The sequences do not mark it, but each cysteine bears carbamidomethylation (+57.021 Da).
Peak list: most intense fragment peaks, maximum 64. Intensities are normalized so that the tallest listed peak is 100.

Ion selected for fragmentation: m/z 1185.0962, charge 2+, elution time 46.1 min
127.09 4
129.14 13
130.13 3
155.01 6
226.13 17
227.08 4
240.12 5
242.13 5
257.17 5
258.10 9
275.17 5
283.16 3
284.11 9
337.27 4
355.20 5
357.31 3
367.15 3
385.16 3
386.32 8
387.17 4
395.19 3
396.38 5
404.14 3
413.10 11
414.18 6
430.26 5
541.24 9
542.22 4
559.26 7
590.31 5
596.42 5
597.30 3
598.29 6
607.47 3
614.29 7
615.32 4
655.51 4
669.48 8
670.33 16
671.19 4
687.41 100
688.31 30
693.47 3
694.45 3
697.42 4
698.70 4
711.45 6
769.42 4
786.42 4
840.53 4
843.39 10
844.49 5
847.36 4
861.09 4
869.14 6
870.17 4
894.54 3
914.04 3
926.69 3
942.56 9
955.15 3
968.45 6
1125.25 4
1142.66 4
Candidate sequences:
1. ASTPKEQDLEGATVVGVPGEEQK [99%]
Formula: C100H165N27O39
Theoretical neutral mass: 2368.1758 Da
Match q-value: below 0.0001
Taxon: Mus musculus
Observed mass: 2368.178 Da
Stretches of unproven order: A1-P4, K5-E6, Q7-A12, T13-V14, G19-E20, Q22-K23
Assigned peaks: 129.14 y1-H2O, 242.13 b3-H2O, 257.17 y2-H2O, 258.10 y2-NH3, 275.17 y2, 357.31 b4, 386.32 y3-H2O, 404.14 y3, 590.31 y5, 596.42 b6-H2O, 614.29 b6, 615.32 b6 isotope, 669.48 y6-H2O, 670.33 y6-NH3, 671.19 y6-NH3 isotope, 687.41 y6, 688.31 y6 isotope, 769.42 y7-NH3, 786.42 y7, 840.53 b8-NH3, 843.39 y8, 844.49 y8 isotope, 942.56 y9, 1142.66 y11

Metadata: The sample was taken from Mus musculus. Proteins were cut into peptides with trypsin. Fragment masses are of low resolution, good to about 0.5 m/z.